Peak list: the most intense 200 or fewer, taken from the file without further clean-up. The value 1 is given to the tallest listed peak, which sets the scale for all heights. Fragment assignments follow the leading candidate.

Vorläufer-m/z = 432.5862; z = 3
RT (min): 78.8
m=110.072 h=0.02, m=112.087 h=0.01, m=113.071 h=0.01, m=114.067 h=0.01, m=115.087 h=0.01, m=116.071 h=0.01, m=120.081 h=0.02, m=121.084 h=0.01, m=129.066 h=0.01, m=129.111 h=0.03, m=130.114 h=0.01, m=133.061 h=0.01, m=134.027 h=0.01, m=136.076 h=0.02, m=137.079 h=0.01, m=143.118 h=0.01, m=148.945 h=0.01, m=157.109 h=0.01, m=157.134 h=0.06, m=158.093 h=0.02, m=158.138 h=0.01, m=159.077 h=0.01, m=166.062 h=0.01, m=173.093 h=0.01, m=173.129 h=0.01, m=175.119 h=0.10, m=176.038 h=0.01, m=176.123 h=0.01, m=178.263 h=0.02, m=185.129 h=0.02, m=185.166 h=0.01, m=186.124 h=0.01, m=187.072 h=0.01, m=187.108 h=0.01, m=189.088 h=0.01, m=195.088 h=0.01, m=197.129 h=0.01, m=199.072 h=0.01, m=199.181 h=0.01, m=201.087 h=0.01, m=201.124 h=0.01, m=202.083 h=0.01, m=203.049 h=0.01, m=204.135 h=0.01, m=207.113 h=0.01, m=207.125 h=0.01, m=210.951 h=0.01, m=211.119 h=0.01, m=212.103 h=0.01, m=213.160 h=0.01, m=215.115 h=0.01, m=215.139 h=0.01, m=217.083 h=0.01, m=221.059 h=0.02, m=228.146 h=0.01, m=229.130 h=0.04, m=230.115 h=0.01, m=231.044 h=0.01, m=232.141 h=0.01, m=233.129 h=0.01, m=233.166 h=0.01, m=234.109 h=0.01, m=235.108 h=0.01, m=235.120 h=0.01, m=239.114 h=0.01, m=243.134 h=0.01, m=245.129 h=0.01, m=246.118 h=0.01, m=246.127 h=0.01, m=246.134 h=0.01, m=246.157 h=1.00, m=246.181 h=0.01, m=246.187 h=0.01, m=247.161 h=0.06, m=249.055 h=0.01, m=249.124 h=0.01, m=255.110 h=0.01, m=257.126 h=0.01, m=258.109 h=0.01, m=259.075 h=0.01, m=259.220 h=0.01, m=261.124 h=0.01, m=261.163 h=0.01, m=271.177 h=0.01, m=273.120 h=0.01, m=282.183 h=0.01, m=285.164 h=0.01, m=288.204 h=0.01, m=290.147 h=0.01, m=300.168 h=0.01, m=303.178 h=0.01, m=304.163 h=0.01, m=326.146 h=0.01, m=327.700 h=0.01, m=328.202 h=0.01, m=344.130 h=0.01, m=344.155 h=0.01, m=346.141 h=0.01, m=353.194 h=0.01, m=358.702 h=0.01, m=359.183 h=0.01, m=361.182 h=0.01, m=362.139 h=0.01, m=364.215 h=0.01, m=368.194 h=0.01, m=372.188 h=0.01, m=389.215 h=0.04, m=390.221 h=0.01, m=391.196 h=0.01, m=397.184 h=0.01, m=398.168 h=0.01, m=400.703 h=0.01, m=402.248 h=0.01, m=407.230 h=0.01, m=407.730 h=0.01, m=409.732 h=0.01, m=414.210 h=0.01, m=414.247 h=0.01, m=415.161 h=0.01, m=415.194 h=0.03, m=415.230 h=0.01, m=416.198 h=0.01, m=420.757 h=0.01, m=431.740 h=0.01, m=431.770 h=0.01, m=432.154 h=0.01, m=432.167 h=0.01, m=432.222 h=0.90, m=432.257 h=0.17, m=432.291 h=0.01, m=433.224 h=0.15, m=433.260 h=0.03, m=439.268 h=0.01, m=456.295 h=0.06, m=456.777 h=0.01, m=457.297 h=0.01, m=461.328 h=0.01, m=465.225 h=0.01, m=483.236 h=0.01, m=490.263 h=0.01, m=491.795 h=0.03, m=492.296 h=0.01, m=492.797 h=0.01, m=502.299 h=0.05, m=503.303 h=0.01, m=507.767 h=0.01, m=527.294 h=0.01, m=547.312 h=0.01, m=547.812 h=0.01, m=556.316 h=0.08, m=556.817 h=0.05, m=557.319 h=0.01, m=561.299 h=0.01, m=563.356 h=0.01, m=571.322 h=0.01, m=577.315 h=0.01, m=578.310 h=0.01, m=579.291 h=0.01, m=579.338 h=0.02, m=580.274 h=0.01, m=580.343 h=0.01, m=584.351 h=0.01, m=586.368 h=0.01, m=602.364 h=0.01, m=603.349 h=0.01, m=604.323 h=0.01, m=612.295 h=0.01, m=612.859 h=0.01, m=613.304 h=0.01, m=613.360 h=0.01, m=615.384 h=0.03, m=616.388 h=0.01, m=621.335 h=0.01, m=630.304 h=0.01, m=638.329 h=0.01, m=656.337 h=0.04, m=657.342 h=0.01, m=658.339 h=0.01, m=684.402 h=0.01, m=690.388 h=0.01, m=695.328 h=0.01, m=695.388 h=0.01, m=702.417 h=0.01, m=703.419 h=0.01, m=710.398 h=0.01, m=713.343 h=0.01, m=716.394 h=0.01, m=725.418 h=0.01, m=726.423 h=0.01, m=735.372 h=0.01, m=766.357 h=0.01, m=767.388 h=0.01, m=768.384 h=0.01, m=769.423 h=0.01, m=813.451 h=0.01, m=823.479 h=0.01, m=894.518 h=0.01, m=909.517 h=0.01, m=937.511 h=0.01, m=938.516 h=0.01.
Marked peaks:
ion	m/z
y1	175.12
y10++	556.32
y4	456.30
a2	157.13
y10++ isotope	556.82
y9++	491.80
y1-NH3	158.09
b2	185.13
y9++ isotope	492.30
y4 isotope	457.30
y10++ 2nd isotope	557.32
y11++	612.86
y10-H2O++	547.31
y11++ isotope	613.36
y10-H2O++ isotope	547.81
R-NH3 immonium	112.09
y6-NH3	710.40
y2	288.20
b9	937.51
y1-H2O	157.11
y1 isotope	176.12
y7-NH3	823.48
y6++	364.22
y9++ 2nd isotope	492.80
y5	571.32
y9+++	328.20
a2 isotope	158.14
y7++	420.76
y2-NH3	271.18
a9	909.52
b9 isotope	938.52
y4-NH3	439.27
y8-NH3	894.52
internal PAL	282.18
Peptide: ALEAAIRDPALR
Reliability: 90%
Other candidates: none
Modified residues: none
Formula: C56H98N18O17
Calculated mass: 1294.7357 Da
Precursor mass error: +0.8 ppm
Intensity explained: 14%
Cleavages seen: 10 of 11
Protein match: Glycosyltransferase protein (redB, Q2K032)

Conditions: This sample is of Rhizobium etli CFN 42 origin. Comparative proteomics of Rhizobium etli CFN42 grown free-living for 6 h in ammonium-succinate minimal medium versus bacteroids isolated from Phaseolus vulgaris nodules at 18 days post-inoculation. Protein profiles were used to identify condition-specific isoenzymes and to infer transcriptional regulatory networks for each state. Sample details: strain: CFN42; material: free-living cells; setting: free-living culture; time: 6 h growth; medium: minimal medium with ammonium chloride and succinate. Cleaved with trypsin. Setup: LTQ, HCD.